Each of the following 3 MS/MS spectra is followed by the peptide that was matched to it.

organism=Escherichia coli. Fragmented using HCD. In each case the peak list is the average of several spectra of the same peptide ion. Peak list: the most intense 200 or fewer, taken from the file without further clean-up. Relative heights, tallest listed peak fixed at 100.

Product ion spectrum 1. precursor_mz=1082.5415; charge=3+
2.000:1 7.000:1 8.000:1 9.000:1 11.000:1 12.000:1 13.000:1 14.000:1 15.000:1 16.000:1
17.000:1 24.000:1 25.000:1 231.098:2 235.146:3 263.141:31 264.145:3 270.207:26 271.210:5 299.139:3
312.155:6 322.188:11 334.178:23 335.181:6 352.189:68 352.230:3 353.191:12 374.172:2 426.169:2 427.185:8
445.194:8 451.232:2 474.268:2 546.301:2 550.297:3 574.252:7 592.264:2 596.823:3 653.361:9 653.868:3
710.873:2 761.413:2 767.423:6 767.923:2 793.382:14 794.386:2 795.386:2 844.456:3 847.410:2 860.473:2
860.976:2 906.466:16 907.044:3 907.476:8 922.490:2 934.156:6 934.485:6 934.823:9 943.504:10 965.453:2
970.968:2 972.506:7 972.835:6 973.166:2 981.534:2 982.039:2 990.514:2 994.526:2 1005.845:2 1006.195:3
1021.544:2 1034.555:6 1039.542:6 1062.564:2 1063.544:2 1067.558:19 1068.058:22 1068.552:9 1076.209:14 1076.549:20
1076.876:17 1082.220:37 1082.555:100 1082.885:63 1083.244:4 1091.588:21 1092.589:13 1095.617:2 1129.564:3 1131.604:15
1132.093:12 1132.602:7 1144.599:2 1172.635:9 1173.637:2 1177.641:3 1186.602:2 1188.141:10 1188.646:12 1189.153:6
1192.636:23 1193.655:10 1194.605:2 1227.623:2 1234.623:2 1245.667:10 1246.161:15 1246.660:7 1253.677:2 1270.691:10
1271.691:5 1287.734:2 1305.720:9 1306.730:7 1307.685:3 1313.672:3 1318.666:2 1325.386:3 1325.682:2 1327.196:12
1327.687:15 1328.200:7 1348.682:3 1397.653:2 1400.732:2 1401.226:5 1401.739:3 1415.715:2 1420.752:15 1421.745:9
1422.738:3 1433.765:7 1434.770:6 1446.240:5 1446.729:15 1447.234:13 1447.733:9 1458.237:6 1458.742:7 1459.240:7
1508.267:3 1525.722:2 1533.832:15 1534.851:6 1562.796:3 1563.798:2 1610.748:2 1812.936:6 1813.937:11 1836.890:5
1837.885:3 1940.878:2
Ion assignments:
322.19 y_2
451.23 y_3
550.30 y_4
793.38 y_6
906.47 y_7
1034.56 y_8
1091.59 y_9
546.30 y_9^2
1192.64 y_10
596.82 y_10^2
1305.72 y_11
653.36 y_11^2
1420.75 y_12
710.87 y_12^2
1533.83 y_13
767.42 y_13^2
860.47 y_15^2
981.53 y_17^2
1067.56 y_19^2
1131.60 y_20^2
1188.14 y_21^2
1245.67 y_22^2
1327.20 y_23^2
1401.23 y_24^2
972.84 y_25^3
1508.27 y_26^2
1005.85 y_26^3
1039.54 y_27^3
231.10 b_2
445.19 b_4
1397.65 b_12
1940.88 b_17
970.97 b_17^2
1348.68 b_24^2
1287.73 y_11-18
1318.67 y_23-17^2
312.16 b_3-18
427.19 b_4-18
1082.56 parent^3
653.87 y_11^2 M+1
767.92 y_13^2 M+1
794.39 y_6 M+1
860.98 y_15^2 M+1
907.48 y_7 M+1
973.17 y_25^3 M+1
982.04 y_17^2 M+1
1006.20 y_26^3 M+1
1068.06 y_19^2 M+1
1068.55 y_19^2 M+2
1082.89 parent^3 M+1
1092.59 y_9 M+1
1132.09 y_20^2 M+1
1132.60 y_20^2 M+2
1188.65 y_21^2 M+1
1189.15 y_21^2 M+2
1193.66 y_10 M+1
1246.16 y_22^2 M+1
1246.66 y_22^2 M+2
1306.73 y_11 M+1
1327.69 y_23^2 M+1
1328.20 y_23^2 M+2
1401.74 y_24^2 M+1
1421.75 y_12 M+1
1422.74 y_12 M+2
1534.85 y_13 M+1
Sequences that fit:
1. ETVDF[+0.9840]YDLKGDLESVLDLTGKLNEVEFR	high, 99%
Intensity explained: 54%
Backbone bonds with an ion: 23 of 27
Organism: Escherichia coli

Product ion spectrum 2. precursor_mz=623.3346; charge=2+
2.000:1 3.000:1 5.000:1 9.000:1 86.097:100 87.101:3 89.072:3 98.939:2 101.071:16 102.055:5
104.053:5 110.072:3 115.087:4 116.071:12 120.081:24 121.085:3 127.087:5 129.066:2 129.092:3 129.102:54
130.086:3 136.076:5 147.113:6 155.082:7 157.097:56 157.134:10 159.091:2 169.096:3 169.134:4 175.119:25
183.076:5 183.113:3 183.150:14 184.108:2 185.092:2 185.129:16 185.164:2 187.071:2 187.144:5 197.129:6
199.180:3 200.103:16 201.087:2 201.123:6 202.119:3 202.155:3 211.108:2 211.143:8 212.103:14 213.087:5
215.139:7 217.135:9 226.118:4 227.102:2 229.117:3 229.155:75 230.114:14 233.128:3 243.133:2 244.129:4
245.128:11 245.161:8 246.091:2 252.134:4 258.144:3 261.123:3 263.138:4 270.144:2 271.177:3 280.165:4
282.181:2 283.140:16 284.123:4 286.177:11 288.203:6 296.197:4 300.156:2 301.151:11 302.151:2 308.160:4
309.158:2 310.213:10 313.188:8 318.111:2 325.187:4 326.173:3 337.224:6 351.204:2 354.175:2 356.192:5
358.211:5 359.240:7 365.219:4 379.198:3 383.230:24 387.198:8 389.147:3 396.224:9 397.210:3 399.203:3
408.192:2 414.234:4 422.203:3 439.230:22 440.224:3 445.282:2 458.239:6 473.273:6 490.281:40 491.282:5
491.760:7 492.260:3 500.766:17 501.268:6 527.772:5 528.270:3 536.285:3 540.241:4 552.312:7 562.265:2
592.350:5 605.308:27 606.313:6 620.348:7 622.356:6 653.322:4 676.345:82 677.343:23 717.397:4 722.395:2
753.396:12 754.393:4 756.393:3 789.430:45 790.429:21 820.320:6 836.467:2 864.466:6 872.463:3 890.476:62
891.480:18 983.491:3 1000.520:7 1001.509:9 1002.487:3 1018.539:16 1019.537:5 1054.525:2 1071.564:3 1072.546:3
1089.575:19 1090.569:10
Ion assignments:
175.12 y_1
288.20 y_2
359.24 y_3
490.28 y_4
605.31 y_5
676.35 y_6
789.43 y_7
890.48 y_8
1018.54 y_9
1089.58 y_10
157.10 b_1
356.19 b_3
756.39 b_7
271.18 y_2-17
872.46 y_8-18
1000.52 y_9-18
1001.51 y_9-17
500.77 y_9-18^2
1072.55 y_10-17
536.29 y_10-18^2
439.23 b_4-18
552.31 b_5-18
1054.53 b_10-17
129.10 a_1
157.13 internal-IA-28
185.13 internal-IA
187.07 internal-AD
187.14 internal-TI-28
197.13 internal-TI-18
200.10 internal-AQ
202.12 internal-QT-28
212.10 internal-QT-18
215.14 internal-TI
230.11 internal-QT
283.14 internal-AQT-18
286.18 internal-TIA
300.16 internal-IAD
301.15 internal-AQT
318.11 internal-ADM
389.15 internal-ADMA
414.23 internal-AQTI
86.10 Imm-L/I
101.07 Imm-Q
104.05 Imm-M
87.10 Imm-L/I M+1
302.15 internal-AQT M+1
491.28 y_4 M+1
501.27 y_9-18^2 M+1
606.31 y_5 M+1
677.34 y_6 M+1
790.43 y_7 M+1
891.48 y_8 M+1
1019.54 y_9 M+1
1090.57 y_10 M+1
Sequences that fit:
1. [+43.0058]-LAQTIADMALR	high, 99%
Intensity explained: 63%
Backbone bonds with an ion: 10 of 10
Organism: Escherichia coli

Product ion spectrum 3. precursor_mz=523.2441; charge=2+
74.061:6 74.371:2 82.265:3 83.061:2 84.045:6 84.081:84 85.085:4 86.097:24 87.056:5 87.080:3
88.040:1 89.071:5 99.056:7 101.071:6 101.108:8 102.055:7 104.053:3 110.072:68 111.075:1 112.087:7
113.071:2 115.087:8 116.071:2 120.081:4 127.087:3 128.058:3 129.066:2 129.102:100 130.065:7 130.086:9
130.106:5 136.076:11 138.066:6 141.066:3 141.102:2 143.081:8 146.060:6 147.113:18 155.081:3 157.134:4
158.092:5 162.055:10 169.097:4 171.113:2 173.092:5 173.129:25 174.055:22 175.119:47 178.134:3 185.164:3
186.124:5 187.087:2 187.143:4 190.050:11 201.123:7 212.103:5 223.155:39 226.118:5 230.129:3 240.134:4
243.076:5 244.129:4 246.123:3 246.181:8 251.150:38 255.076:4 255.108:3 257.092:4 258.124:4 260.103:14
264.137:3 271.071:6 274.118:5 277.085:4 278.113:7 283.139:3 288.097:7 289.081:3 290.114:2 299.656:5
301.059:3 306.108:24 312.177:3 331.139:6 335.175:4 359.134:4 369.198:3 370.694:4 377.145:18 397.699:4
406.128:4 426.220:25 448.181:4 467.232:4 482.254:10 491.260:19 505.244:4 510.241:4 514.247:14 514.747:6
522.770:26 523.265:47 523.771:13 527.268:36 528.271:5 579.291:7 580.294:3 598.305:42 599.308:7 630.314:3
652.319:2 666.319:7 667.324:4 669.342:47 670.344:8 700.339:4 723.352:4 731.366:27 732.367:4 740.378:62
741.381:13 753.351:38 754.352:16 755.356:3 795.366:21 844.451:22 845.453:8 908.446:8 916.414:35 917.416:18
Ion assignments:
175.12 y_1
312.18 y_2
369.20 y_3
426.22 y_4
527.27 y_5
264.14 y_5^2
598.31 y_6
299.66 y_6^2
669.34 y_7
335.18 y_7^2
740.38 y_8
370.69 y_8^2
306.11 b_2
377.15 b_3
448.18 b_4
158.09 y_1-17
510.24 y_5-17
652.32 y_7-17
723.35 y_8-17
288.10 b_2-18
359.13 b_3-18
278.11 a_2
226.12 internal-AAT-18
244.13 internal-AAT
74.06 Imm-T
110.07 Imm-H
112.09 Imm-R-17
111.08 Imm-H M+1
528.27 y_5 M+1
599.31 y_6 M+1
670.34 y_7 M+1
741.38 y_8 M+1
Sequences that fit:
1. AW[+47.9847]AAATGGHR	high, 99%
Intensity explained: 32%
Backbone bonds with an ion: 8 of 9
Organism: Escherichia coli